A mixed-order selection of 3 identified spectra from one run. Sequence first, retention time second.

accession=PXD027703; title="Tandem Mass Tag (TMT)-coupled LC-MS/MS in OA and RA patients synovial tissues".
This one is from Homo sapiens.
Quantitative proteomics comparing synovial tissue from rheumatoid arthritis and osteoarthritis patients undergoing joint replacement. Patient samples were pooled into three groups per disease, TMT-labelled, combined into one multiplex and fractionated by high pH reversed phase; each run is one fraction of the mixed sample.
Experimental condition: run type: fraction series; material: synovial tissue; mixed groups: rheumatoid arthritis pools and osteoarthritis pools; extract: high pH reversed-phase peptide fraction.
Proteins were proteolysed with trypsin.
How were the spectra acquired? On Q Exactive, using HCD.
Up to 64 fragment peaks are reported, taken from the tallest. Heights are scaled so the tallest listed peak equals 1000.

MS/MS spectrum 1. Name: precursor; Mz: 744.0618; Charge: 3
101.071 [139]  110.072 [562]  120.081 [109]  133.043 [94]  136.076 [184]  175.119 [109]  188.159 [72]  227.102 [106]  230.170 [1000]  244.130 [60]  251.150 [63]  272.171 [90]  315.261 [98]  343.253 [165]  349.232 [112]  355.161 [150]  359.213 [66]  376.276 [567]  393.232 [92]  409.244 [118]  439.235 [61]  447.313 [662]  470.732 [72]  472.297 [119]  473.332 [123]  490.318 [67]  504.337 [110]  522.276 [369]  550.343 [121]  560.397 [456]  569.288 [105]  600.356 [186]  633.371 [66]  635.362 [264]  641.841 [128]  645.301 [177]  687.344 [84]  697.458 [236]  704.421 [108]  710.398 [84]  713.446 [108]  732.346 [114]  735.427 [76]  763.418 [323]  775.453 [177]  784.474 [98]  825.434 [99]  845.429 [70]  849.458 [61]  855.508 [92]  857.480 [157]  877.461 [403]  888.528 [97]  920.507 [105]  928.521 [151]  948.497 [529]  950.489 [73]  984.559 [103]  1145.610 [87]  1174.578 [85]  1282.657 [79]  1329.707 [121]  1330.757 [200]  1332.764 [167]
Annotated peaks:
imm Q	101.071
imm H	110.072
imm C(cam)	133.043
imm Y	136.076
int(PE)	227.102
intact tag	230.170
int(HL)	251.150
y4++	349.232
int(PEQ)	355.161
y1	376.276
b1	393.232
y2	447.313
b2	522.276
y3	560.397
b3	635.362
y9++	641.841
y4	697.458
a4	735.427
b4	763.418
y5	857.480
b5	877.461
a6	920.507
y6	928.521
b6	948.497
Top candidate: (+229.16)-YEIQNAPEQAC(+57.02)HLAK(+229.16)
Estimated confidence: very high
Other candidates: none found
Retention time: 29.4 min

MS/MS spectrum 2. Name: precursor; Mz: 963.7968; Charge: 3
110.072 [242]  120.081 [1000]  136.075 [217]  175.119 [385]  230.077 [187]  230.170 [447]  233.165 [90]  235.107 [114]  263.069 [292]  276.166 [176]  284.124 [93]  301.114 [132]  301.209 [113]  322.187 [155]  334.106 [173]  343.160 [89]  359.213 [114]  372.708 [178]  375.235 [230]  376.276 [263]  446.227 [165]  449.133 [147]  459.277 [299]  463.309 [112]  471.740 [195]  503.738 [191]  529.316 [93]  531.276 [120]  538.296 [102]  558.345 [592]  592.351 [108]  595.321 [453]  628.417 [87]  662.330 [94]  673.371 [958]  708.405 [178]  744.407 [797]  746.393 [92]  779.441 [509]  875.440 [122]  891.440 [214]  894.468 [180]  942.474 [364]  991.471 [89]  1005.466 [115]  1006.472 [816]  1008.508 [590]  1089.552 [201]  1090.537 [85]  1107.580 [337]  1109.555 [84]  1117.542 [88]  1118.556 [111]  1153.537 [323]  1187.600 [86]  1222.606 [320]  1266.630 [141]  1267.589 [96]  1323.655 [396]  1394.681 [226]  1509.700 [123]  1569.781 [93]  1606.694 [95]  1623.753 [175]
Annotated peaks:
imm F	120.081
imm Y	136.075
y1	175.119
int(ND)	230.077
intact tag	230.170
int(M(+15.99)D)	263.069
y2	276.166
int(NDA)	301.114
b1	301.209
int(DAM(+15.99))	334.106
int(IND)	343.160
y3	375.235
int(DAM(+15.99)D)	449.133
b3	459.277
y4	538.296
b4	558.345
y5	595.321
y12++	662.330
b5	673.371
y6	708.405
b6	744.407
y7	779.441
b7	891.440
y8	894.468
b8-CH4SO	942.474
b8	1006.472
y9	1008.508
y10	1107.580
b9	1153.537
y11	1222.606
b10	1266.630
y12	1323.655
y13	1394.681
y15	1623.753
Top candidate: (+229.16)-ASAVDAM(+15.99)DFINDATDVNDALGYVTR
Estimated confidence: very high
Other candidates: none found
Retention time: 54.0 min

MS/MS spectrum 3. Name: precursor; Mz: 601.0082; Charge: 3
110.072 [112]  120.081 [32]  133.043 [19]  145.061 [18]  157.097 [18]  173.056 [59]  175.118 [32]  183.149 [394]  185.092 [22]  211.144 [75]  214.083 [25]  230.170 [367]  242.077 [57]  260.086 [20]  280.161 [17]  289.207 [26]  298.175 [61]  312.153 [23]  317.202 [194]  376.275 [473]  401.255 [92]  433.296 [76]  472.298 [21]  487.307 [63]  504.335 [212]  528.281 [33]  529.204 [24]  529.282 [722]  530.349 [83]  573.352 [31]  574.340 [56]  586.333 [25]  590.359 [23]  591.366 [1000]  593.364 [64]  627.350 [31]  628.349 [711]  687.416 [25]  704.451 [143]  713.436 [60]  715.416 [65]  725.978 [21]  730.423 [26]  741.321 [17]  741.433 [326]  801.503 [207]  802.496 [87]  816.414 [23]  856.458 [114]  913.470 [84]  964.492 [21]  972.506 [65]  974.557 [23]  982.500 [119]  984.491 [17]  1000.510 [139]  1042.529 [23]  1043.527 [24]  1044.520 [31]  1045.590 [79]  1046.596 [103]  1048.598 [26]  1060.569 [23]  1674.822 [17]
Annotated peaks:
int(GS)	145.061
int(SP-CO)	157.097
int(N(+0.98)G)	173.056
int(PI-CO)	183.149
int(SP)	185.092
int(PI)	211.144
intact tag	230.170
int(N(+0.98)GS-H2O)	242.077
int(N(+0.98)GS)	260.086
a1	289.207
int(SPI)	298.175
int(PDV)	312.153
b1	317.202
y1	376.275
y5++	401.255
y2-NH3	487.307
y2	504.335
b3	529.282
y3-H2O	573.352
y3-NH3	574.340
y3	591.366
b4	628.349
y4-NH3	687.416
y4	704.451
a5	713.436
b5	741.433
y5	801.503
b6	856.458
b8-H2O	982.500
b8	1000.510
Top candidate: (+229.16)-SPDVIN(+0.98)GSPISQK(+229.16)
Estimated confidence: very high
Other candidates: none found
Retention time: 27.7 min